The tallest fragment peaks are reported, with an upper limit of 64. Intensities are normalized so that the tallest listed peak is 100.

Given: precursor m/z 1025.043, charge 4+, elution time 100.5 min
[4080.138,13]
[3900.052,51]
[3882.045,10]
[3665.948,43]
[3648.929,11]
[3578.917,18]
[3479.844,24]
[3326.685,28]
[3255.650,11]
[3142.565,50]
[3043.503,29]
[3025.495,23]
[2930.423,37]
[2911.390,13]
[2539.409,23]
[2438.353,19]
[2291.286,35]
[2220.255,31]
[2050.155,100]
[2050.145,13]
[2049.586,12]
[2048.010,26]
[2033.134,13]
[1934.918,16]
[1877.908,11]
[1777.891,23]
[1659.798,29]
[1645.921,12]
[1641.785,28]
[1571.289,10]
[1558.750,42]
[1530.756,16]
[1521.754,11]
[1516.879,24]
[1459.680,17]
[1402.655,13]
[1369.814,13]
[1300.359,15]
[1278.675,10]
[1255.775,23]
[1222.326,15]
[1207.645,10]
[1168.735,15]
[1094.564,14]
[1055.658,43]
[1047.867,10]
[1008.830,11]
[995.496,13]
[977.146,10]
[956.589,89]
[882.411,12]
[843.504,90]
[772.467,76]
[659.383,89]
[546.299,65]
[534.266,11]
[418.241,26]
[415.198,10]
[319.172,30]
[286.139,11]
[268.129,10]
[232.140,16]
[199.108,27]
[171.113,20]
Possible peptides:
* TPSFSVNRPGEETGVTFAGIPLGHEFNSLVLAILQVSGR, confident
Modifications: none | Monoisotopic mass: 4096.1382 Da | Intensity explained: 68% | Backbone bonds with an ion: 25 of 38 | Protein match: Alkyl hydroperoxide reductase subunit F (ahpF, P66012) | Position in protein: 60-98 | Observed mass: 4096.143 Da
Fragment annotation:
171.113 → a2
199.108 → b2
232.140 → y2
268.129 → b3-H2O
286.139 → b3
319.172 → y3
415.198 → b4-H2O
418.241 → y4
534.266 → int. PLGHE
546.299 → y5
659.383 → y6
772.467 → y7
843.504 → y8
956.589 → y9
977.146 → b28(3+)
1047.867 → b30(3+)
1055.658 → y10
1168.735 → y11
1222.326 → y35(3+)
1255.775 → y12
1300.359 → y37(3+)
1369.814 → y13
1402.655 → b13
1459.680 → b14
1516.879 → y14
1521.754 → b29(2+)
1530.756 → a15
1558.750 → b15
1571.289 → b30(2+)
1641.785 → b16-H2O
1645.921 → y15
1659.798 → b16
1877.908 → b18
1934.918 → b19
2033.134 → y19-NH3
2048.010 → b20
2050.145 → y19
2220.255 → y21
2291.286 → y22
2438.353 → y23
2539.409 → y24
2911.390 → b28-H2O
3882.045 → y37-NH3

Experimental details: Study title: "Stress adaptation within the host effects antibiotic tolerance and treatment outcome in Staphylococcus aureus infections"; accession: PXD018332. organism=Staphylococcus aureus. Conditions of this sample: extract: insoluble protein fraction, trypsin digest. Proteolysis: trypsin. The data come from Q Exactive.